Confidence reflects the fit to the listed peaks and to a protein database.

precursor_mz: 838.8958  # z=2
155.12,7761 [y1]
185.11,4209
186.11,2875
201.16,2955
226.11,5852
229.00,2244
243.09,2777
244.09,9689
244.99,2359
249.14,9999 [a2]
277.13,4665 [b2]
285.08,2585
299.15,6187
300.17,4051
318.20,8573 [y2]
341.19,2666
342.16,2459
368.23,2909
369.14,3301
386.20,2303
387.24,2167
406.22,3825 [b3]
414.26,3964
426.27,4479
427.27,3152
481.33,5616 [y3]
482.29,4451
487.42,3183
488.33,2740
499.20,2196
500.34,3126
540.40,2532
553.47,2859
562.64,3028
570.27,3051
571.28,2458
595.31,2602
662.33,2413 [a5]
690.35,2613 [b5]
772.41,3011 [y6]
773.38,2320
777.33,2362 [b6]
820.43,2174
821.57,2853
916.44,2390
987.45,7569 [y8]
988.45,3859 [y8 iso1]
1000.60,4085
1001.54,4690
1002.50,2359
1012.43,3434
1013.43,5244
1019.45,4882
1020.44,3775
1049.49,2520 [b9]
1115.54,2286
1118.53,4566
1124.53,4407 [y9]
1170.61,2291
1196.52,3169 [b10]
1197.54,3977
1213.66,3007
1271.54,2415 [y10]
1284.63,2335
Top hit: YIEFHSQSGFYYK[+8.0142] (high)
PTMs: a heavy SILAC label on K13
Elemental formula: C75[13C]6H105N15[15N]2O22
Monoisotopic mass: 1675.7762 Da
Precursor mass error: +0.5 ppm
Share of listed intensity explained: 32%
Cleavages seen: 10 of 12
Protein match: Nucleolar protein 10 (NOL10, Q9BSC4)
Position in protein: 118-130
Species: Homo sapiens
Measured neutral mass: 1675.777 Da
Order not shown by the fragments: Y1-I2, S8-G9

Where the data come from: Source species: Homo sapiens. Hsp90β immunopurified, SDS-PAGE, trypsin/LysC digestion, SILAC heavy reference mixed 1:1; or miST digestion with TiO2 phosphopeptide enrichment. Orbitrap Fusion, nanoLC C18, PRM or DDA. The peptides were measured on Orbitrap Fusion. MS2 resolution: low (0.5 m/z tolerance).